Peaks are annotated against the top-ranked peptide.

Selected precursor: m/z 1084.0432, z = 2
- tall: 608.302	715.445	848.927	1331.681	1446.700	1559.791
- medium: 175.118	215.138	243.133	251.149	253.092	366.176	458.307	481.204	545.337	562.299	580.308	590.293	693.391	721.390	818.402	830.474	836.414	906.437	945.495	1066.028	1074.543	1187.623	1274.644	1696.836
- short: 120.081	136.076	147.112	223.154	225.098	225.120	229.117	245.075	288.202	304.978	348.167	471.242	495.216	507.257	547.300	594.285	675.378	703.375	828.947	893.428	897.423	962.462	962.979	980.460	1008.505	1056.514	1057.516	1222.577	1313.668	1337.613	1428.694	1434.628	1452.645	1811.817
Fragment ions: 175.118 [y1], 215.138 [a2], 223.154 [HL-CO internal], 225.098 [DH-CO internal], 225.120 [b2-H2O], 229.117 [LD internal], 243.133 [b2], 245.075 [ED internal], 251.149 [HL internal], 253.092 [DH internal], 288.202 [y2], 366.176 [LDH internal], 458.307 [y4], 471.242 [b4], 481.204 [DHLD internal], 545.337 [y5], 580.308 [a5], 590.293 [b5-H2O], 608.302 [b5], 693.391 [a6], 703.375 [b6-H2O], 715.445 [y7], 721.390 [b6], 818.402 [b7-H2O], 830.474 [y8], 836.414 [b7], 848.927 [y16²⁺], 893.428 [b8], 897.423 [y17-H2O²⁺], 906.437 [y17²⁺], 945.495 [y9], 962.462 [b9-H2O], 962.979 [y18²⁺], 980.460 [b9], 1056.514 [y10-H2O], 1057.516 [y10-NH3], 1074.543 [y10], 1187.623 [y11], 1222.577 [b11], 1274.644 [y12], 1313.668 [y13-H2O], 1331.681 [y13], 1337.613 [b12], 1428.694 [y14-H2O], 1434.628 [b13-H2O], 1446.700 [y14], 1452.645 [b13], 1559.791 [y15], 1696.836 [y16]
Interpretation: EILDHLDGSIEDDGLSGLLR, probability 99%
Mods: none
Bonds covered: 16 of 19
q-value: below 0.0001
Source protein: Ubiquitin carboxyl-terminal hydrolase 34 (Usp34, Q6ZQ93)
Protein positions: 1810-1829
Protein's organism: Mus musculus
Precursor neutral mass: 2166.072 Da

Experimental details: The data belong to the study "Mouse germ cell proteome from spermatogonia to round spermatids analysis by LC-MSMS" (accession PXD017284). Sampled organism(s): Mus musculus. Sample details: material: male germ cells; time: round spermatids; fraction: fraction 1. Peptides were generated by digestion with trypsin. The fragmentation method was HCD, and the measurements were made on Q Exactive HF.